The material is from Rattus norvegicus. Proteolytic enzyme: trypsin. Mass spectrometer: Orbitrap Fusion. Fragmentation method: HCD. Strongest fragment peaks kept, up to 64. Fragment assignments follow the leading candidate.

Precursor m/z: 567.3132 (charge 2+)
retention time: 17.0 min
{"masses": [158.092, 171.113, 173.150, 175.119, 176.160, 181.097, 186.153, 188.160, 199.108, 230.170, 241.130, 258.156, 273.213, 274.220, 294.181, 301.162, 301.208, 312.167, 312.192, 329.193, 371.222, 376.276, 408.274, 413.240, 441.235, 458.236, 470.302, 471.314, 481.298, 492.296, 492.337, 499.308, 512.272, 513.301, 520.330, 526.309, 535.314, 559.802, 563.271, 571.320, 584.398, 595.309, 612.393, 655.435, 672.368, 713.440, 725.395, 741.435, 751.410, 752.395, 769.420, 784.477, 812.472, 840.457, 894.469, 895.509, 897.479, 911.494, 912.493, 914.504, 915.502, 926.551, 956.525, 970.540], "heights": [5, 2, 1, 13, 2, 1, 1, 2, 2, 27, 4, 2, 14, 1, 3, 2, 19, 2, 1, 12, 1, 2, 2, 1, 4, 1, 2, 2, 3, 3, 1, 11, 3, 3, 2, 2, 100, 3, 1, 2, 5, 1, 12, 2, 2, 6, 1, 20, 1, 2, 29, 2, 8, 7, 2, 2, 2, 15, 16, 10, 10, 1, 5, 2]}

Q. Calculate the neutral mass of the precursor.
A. Mass (neutral) 1132.612 Da, computed as (m/z − 1.00728) × 2.

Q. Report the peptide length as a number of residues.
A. It contains 8 residues.

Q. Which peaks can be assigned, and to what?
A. 175.119 y1 +R | 301.208 b1 +(+229.16)-A | 499.308 b3 +PT | 612.393 b4 +L | 741.435 b5 +E | 812.472 b6 +A | 158.092 y1-NH3 | 258.156 y2-CH4SO | 329.193 y3-CH4SO | 458.236 y4-CH4SO | 571.320 y5-CH4SO | 672.368 y6-CH4SO | 769.420 y7-CH4SO | 481.298 b3-H2O | 895.509 b7-CH4SO | 273.213 a1 | 471.314 a3 | 584.398 a4 | 713.440 a5 | 784.477 a6 | 535.314 precursor-CH4SO²⁺ | 294.181 internal PTL-H2O | 312.192 internal PTL | 441.235 internal PTLE | 512.272 internal PTLEA | 230.170 cleaved tag

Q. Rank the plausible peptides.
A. (+229.16)-APTLEAM(+15.99)R (secure)

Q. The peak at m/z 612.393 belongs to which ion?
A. m/z 612.393: b4, the first 4 residues (APTL), charge 1+.